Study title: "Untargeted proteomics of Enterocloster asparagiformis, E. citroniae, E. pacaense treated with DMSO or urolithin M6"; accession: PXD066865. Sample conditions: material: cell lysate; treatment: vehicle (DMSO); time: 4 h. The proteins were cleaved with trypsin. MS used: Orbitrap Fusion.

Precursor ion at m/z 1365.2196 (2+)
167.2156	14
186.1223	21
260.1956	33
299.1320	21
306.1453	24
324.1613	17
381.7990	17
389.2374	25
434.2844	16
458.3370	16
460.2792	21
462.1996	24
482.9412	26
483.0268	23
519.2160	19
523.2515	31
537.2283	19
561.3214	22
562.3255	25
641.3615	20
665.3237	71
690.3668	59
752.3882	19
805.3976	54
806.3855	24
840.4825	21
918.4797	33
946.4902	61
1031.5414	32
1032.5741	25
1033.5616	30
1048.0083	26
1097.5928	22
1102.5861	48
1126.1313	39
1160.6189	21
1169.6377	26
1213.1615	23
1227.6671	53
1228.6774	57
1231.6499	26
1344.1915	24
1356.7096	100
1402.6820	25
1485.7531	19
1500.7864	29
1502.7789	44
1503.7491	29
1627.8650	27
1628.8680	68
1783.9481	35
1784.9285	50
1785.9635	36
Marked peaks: 260.1956 is y2 +IK, 389.2374 is y3 +E, 460.2792 is y4 +A, 561.3214 is y5 +T, 690.3668 is y6 +E, 805.3976 is y7 +D, 918.4797 is y8 +I, 1031.5414 is y9 +I, 1227.6671 is y11 +PV, 1627.8650 is y16, 1783.9481 is y18 +GV, 306.1453 is b3 +AAY, 537.2283 is b6 +SSG, 665.3237 is b7 +K, 946.4902 is b10 +PAL, 1102.5861 is b12 +GV, 1502.7789 is b17, 1160.6189 is y24-NH3 2+, 462.1996 is b5-H2O, 519.2160 is b6-H2O, 1485.7531 is b17-NH3, 1356.7096 is prec-NH3 2+, 186.1223 is internal GK, 1228.6774 is y11 13C
Best candidate: AAYSSGKPALGVGAGNTPVIIDETAEIK
Match probability: 0.99
Chemical formula: C120H197N31O41
Precursor mass error: -1.3 ppm
Explained intensity: 55%
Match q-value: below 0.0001
Protein: Aldehyde-alcohol dehydrogenase (adhE, A0ABV1D561)
Position in protein: 209-236